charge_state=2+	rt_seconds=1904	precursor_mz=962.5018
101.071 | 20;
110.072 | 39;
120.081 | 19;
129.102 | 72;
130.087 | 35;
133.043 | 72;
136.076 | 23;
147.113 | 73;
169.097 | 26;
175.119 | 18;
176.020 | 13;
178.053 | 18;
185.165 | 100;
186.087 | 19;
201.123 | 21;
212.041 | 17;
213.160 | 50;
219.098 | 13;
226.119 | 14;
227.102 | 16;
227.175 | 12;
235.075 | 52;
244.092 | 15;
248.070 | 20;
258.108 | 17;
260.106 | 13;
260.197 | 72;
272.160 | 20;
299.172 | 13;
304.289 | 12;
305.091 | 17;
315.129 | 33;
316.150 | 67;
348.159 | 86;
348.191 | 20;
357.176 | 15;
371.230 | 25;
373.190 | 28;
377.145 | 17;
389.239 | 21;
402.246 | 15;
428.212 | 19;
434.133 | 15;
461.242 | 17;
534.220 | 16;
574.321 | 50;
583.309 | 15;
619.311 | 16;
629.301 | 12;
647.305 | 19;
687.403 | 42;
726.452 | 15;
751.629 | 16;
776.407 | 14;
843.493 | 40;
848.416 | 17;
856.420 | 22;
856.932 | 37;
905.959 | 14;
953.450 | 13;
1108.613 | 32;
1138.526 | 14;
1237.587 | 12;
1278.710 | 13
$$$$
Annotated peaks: 147.113 is y1 +K | 260.197 is y2 +I | 389.239 is y3 +E | 574.321 is y5 +GQ | 687.403 is y6 +L | 843.493 is y8 +GV | 1108.613 is y10 +HQ | 1278.710 is y12 +GL | 776.407 is y15^2 +SGE | 856.420 is y16^2 +C(+57.02) | 905.959 is y17^2 +V | 213.160 is b2 +IV | 373.190 is b3 +C(+57.02) | 953.450 is b9 | 1138.526 is b11 +QG | 1237.587 is b12 +V | 619.311 is b12^2 | 129.102 is y1-H2O | 130.087 is y1-NH3 | 371.230 is y3-H2O | 185.165 is a2 | 186.087 is int. QG | 244.092 is int. GEG | 248.070 is int. C(+57.02)S | 258.108 is int. QE | 260.106 is int. VC(+57.02) | 299.172 is int. LGQ | 305.091 is int. C(+57.02)SG | 315.129 is int. GQE | 357.176 is int. GEGL | 428.212 is int. LGQE | 434.133 is int. C(+57.02)SGE | 101.071 is Q immonium | 110.072 is H immonium | 133.043 is C(cam) immonium
Interpretation: IVC(+57.02)SGEGLHQGVLGQEIK
P(correct): 0.99
Modifications: carbamidomethylation on C3; Molecular formula: C82H138N24O27S; Calculated mass: 1922.9884 Da; Precursor mass error: +0.3 ppm; Backbone bonds with an ion: 13 of 17; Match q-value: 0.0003; Measured neutral mass: 1922.989 Da

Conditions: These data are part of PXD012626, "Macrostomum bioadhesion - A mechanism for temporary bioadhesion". Sampled organism(s): Macrostomum lignano. The proteins underwent trypsin digestion. Setup: Q Exactive, HCD.